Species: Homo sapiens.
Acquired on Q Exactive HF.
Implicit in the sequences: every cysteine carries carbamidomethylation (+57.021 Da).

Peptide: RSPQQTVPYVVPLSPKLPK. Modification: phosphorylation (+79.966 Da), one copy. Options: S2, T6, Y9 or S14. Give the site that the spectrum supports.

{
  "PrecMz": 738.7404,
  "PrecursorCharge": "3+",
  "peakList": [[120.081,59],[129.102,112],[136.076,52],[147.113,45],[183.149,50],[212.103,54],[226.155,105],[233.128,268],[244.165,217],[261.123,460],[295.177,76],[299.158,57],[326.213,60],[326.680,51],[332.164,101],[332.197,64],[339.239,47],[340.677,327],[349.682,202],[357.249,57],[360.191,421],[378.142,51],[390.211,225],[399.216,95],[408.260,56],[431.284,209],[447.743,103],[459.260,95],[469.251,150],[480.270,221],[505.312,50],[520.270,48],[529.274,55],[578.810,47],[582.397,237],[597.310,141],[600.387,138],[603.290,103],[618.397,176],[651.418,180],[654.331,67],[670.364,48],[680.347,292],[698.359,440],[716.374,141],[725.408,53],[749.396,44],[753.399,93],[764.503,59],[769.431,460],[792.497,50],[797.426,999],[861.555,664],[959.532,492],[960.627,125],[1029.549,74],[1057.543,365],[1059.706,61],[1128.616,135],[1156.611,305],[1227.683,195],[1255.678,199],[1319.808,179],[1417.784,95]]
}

A modification at S14 accounts for y8+ at 959.532, b9+ at 1057.543 and b10+ at 1156.611, whereas one at Y9 does not. Judged by b6+ at 698.359, b7+ at 797.426 and y8+ at 959.532, the fit is to S14 and not to T6. The assignment to S14 agrees with b6+ at 698.359, b7+ at 797.426 and y8+ at 959.532, while the assignment to S2 does not. Site: S14. Peptide: RSPQQTVPYVVPLS[Phospho]PKLPK.

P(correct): 99%
Annotated peaks:
y1-H2O+ 129.102
imm. Y 136.076
y1+ 147.113
y2-H2O+ 226.155
internal PY-CO 233.128
y2+ 244.165
internal PY 261.123
b5++ 299.158
y6-H3PO4++ 326.213
y3-H2O+ 339.239
b6-H2O++ 340.677
b6++ 349.682
y3+ 357.249
internal VPY 360.191
internal PLS[Phospho] 378.142
b7-H2O++ 390.211
b7++ 399.216
y8-H3PO4++ 431.284
b8++ 447.743
internal VPYV 459.260
b4+ 469.251
y8++ 480.270
b9-H2O++ 520.270
b9++ 529.274
b10++ 578.810
y5+ 582.397
b5+ 597.310
internal PLS[Phospho]PK 603.290
y6-H3PO4+ 651.418
a6+ 670.364
b6-H2O+ 680.347
b6+ 698.359
internal PLS[Phospho]PKL 716.374
y6+ 749.396
y7-H3PO4+ 764.503
a7+ 769.431
b7+ 797.426
y8-H3PO4+ 861.555
y8+ 959.532
y9-H3PO4+ 960.627
y18++ 1029.549
b9+ 1057.543
a10+ 1128.616
b10+ 1156.611
a11+ 1227.683
b11+ 1255.678
y12-H3PO4+ 1319.808
y12+ 1417.784